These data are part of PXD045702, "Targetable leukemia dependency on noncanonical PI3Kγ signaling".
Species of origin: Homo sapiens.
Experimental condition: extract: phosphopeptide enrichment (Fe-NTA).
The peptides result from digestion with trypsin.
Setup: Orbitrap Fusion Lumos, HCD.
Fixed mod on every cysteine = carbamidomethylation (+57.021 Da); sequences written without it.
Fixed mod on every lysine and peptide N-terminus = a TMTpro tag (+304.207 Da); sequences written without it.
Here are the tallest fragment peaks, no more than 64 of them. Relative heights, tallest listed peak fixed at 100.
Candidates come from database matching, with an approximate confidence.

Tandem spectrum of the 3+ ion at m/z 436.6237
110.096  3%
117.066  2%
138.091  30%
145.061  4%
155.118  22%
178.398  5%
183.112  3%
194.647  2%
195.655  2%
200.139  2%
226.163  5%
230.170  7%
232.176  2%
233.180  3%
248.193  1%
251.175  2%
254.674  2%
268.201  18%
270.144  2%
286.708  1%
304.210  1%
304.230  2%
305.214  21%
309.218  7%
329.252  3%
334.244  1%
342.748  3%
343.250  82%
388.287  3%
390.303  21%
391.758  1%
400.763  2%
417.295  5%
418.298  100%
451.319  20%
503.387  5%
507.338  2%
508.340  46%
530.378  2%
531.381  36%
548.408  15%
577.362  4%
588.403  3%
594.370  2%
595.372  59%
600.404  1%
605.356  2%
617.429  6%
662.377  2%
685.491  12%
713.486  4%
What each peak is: internal SG-CO at 117.066, internal SG at 145.061, internal LS[Dehydrated]-CO at 155.118, internal LS[Dehydrated] at 183.112, y1²⁺ at 226.163, y2²⁺ at 254.674, internal S[Dehydrated]IS at 270.144, intact tag at 305.214, a1 at 390.303, b1 at 418.298, y1 at 451.319, a2 at 503.387, y2 at 508.340, b2 at 531.381, y3-H2O at 577.362, y3 at 595.372, b3 at 600.404, a4 at 685.491, b4 at 713.486
Best candidate: LLS[Dehydrated]ISGK
Certainty: 0.75
Other contenders: LLS[Dehydrated]LSGK (0.10); something unlisted (0.15)